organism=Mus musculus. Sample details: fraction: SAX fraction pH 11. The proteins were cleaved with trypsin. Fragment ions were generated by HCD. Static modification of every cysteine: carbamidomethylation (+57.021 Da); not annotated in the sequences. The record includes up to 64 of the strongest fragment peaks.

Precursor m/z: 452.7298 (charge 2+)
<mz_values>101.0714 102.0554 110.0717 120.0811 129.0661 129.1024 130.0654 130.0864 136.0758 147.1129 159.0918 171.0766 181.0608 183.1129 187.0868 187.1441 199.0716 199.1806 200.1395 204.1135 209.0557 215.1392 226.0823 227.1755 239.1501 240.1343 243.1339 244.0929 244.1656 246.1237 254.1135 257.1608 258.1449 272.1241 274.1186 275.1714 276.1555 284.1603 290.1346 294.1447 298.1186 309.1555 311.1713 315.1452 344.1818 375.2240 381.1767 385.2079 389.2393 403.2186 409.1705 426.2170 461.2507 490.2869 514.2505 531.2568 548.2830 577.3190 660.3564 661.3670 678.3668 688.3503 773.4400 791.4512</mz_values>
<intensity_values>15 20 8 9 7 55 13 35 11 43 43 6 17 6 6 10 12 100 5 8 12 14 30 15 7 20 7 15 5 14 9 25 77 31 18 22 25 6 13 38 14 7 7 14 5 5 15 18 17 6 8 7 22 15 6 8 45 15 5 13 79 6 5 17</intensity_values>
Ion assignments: immonium Q = 101.0714, a1 = 102.0554, y1-H2O = 129.1024, y1-NH3 = 130.0864, y1 = 147.1129, immonium W = 159.0918, b2-H2O = 226.0823, b2 = 244.0929, y2-H2O = 257.1608, y2-NH3 = 258.1449, y2 = 275.1714, y3 = 461.2507, y4-NH3 = 531.2568, y4 = 548.2830, y5 = 661.3670
Best hit: ENLSWQK
Probability: 99%
Mods: none | Precursor error: +0.0 ppm | Bond coverage: 5 of 6 | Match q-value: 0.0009 | Protein match: Desmoplakin (Dsp, E9Q557) | Measured neutral mass: 903.445 Da
Apparently also in the isolation window: IITSTLEK, 2+, precursor 452.77. Ions: b2 = 227.1755, y2 = 276.1555, y3 = 389.2393, y4 = 490.2869, y5 = 577.3190, y6 = 678.3668, y7 = 791.4512